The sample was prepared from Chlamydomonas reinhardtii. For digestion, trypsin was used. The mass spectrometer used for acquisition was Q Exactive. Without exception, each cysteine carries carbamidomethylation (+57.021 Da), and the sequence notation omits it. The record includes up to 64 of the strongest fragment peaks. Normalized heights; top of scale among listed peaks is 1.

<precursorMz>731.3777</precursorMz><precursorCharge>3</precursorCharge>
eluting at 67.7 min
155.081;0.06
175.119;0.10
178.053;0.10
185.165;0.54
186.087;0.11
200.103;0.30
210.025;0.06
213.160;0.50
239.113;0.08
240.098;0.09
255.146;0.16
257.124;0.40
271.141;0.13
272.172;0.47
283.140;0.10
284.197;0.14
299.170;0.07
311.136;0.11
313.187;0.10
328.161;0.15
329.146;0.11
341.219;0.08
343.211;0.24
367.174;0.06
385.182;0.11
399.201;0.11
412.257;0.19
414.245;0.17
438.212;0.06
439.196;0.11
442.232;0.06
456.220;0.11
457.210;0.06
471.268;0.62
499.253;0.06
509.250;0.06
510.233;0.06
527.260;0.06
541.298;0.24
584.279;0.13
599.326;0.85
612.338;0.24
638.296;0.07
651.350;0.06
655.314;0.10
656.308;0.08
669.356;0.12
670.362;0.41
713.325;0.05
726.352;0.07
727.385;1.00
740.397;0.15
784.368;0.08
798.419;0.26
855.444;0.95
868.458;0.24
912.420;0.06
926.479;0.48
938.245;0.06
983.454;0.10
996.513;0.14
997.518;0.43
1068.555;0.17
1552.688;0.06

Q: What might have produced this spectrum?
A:
1. LVAGAEAGAQQQAAAGAGAGAGAAPR [99%]

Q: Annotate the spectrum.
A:
175.119: y(1)
272.172: y(2)
343.211: y(3)
414.245: y(4)
471.268: y(5)
599.326: y(7)
670.362: y(8)
727.385: y(9)
798.419: y(10)
855.444: y(11)
926.479: y(12)
997.518: y(13)
1068.555: y(14)
213.160: b(2)
284.197: b(3)
341.219: b(4)
412.257: b(5)
541.298: b(6)
612.338: b(7)
669.356: b(8)
740.397: b(9)
868.458: b(10)
996.513: b(11)
255.146: y(2)-NH3
651.350: b(8)-H2O
185.165: a(2)
186.087: GAG internal
200.103: AQ internal
257.124: QQ internal
271.141: QAA internal
299.170: VAGA internal
328.161: AQQ internal
329.146: AGAE internal
385.182: QQQ internal
399.201: QQAA internal
456.220: AQQQ internal

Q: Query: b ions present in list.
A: b2, b3, b4, b5, b6, b7, b8, b9, b10 and b11.

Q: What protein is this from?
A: Small ribosomal subunit protein bS18c (CHLRE_09g388282v5, A0A2K3DDW6), residues 320 to 345.